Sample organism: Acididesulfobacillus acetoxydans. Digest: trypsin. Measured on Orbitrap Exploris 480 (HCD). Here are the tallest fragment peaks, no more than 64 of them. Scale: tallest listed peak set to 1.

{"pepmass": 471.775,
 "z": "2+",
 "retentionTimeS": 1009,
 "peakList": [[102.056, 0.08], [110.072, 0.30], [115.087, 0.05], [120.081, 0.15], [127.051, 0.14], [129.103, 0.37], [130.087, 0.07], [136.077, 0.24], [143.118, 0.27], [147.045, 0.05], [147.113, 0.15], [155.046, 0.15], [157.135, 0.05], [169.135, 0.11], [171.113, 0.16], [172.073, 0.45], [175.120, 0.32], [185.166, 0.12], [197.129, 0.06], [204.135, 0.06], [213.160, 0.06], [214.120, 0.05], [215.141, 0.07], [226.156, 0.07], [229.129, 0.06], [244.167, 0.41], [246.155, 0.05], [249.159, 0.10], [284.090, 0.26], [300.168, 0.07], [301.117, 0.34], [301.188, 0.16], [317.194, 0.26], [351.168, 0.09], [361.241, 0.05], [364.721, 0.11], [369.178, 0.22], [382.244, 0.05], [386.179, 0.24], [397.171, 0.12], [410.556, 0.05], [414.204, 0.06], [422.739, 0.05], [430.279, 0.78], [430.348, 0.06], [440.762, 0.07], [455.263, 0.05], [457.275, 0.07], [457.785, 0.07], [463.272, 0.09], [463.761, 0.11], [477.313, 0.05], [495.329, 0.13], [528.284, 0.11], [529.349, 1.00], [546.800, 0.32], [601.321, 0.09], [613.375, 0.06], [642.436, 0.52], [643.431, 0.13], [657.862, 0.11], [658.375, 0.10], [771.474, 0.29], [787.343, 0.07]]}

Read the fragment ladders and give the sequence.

Precursor neutral mass is 941.535 Da (m/z 471.775, charge state 2+).

y series, read from the C-terminus, starting from water plus a proton (19.018):
y1 175.120: +156.102 = R
y2 246.155: +71.035 = A
y3 317.194: +71.039 = A
y4 430.279: +113.085 = L/I
y5 529.349: +99.070 = V
y6 642.436: +113.087 = L/I
y7 771.474: +129.038 = E
From the last y ion to the intact peptide (MH+): 171.07 = perhaps G + N (order unknown)

b-ion ladder, read starting at the N-terminus, from a single proton (1.007):
b2 172.073: +171.066 = perhaps G + N (order unknown)
b3 301.117: +129.044 = E
b4 414.204: +113.087 = L/I

These steps get as far as <171.066>ELVLAAR, leaving the gaps open. Each L may be isoleucine.

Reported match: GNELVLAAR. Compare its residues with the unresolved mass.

171.066 Da is GN, whose residues add up to 171.064.
Total: 941.529 Da calculated, 941.535 Da from the precursor.

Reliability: 99%
Interpreted peaks:
* 175.12 = y1
* 246.16 = y2
* 317.19 = y3
* 430.28 = y4
* 529.35 = y5
* 642.44 = y6
* 771.47 = y7
* 172.07 = b2
* 301.12 = b3
* 414.20 = b4
* 229.13 = y2-NH3
* 300.17 = y3-NH3
* 155.05 = b2-NH3
* 284.09 = b3-NH3
* 397.17 = b4-NH3
* 185.17 = int(LV-CO)
* 213.16 = int(LV)
* 102.06 = imm. E